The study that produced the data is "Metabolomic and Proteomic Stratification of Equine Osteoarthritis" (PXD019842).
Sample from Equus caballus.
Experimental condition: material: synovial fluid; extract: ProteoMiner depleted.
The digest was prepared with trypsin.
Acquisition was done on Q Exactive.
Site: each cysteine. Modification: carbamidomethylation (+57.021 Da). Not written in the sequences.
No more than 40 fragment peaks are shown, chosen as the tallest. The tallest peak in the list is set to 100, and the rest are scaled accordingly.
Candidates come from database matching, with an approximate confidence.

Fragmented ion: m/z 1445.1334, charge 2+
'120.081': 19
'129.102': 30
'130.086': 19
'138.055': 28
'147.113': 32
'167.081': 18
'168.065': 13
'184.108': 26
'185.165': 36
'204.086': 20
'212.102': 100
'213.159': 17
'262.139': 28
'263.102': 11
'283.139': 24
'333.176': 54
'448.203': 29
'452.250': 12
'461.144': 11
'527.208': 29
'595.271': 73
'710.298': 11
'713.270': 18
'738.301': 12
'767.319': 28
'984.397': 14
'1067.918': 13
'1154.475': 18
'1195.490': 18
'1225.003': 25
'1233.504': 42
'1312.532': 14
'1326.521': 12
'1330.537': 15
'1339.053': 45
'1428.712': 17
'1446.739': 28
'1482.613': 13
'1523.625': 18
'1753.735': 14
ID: LVPNPGQEDADRDGVGDVCQGDFDADK (99%)
Mods: only the fixed ones
Mass error: +0.1 ppm
Protein match: Cartilage oligomeric matrix protein (COMP, F6U3D3)
Location: 490-516
Organism: Equus caballus
Neutral mass: 2888.252 Da
Residues the ladder does not order: L1-V2, P3-N4, P5-D11, R12-D13, G14-V15, G16-D17, V18-Q20
Identified fragments:
  120.08 immonium F
  129.10 y1-H2O
  130.09 y1-NH3
  147.11 y1
  184.11 internal-PN-CO
  185.17 a2
  212.10 internal-PN
  213.16 b2
  262.14 y2
  263.10 internal-DF
  283.14 internal-PGQ
  333.18 y3
  448.20 y4
  461.14 internal-CQGD
  527.21 internal-PGQED
  595.27 y5
  710.30 y6
  767.32 y7
  1154.48 y10
  1225.00 y23-NH3^2
  1233.50 y23^2
  1326.52 y12
  1330.54 y25-NH3^2
  1339.05 y25^2
  1482.61 y14
  1753.74 y16